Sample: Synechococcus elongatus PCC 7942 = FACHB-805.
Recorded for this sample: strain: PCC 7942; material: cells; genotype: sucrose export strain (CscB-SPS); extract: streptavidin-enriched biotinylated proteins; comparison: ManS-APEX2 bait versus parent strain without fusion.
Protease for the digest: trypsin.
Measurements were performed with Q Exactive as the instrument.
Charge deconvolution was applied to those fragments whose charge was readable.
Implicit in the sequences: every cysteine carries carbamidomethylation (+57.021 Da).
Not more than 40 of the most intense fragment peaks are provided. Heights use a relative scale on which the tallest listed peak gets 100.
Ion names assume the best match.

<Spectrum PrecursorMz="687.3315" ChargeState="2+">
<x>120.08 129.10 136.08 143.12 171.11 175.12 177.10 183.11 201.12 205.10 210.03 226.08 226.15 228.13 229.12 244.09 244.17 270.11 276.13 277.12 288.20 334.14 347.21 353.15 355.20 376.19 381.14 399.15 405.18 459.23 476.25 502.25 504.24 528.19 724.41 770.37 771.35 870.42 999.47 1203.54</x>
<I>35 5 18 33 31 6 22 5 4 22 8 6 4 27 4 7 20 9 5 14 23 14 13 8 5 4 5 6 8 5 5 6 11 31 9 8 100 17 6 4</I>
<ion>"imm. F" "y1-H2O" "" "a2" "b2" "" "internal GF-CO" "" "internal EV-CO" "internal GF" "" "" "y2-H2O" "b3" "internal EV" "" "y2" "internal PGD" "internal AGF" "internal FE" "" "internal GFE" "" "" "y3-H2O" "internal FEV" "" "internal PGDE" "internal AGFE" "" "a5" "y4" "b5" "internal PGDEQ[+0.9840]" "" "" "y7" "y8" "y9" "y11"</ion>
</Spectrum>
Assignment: VAGFEVPGDEQ[+0.9840]PK, 95%
Modifications: deamidation on Q11; Molecular formula: C61H92N14O22; Error: -1.9 ppm; Share of listed intensity explained: 79%; Backbone bonds with an ion: 7 of 12; Protein: Phycobilisome rod-core linker polypeptide (Synpcc7942_2030, Q31LK9); Protein positions: 17-29; Protein's organism: Synechococcus elongatus; Residues the ladder does not order: V1-A2, P7-D9, E10-Q11, P12-K13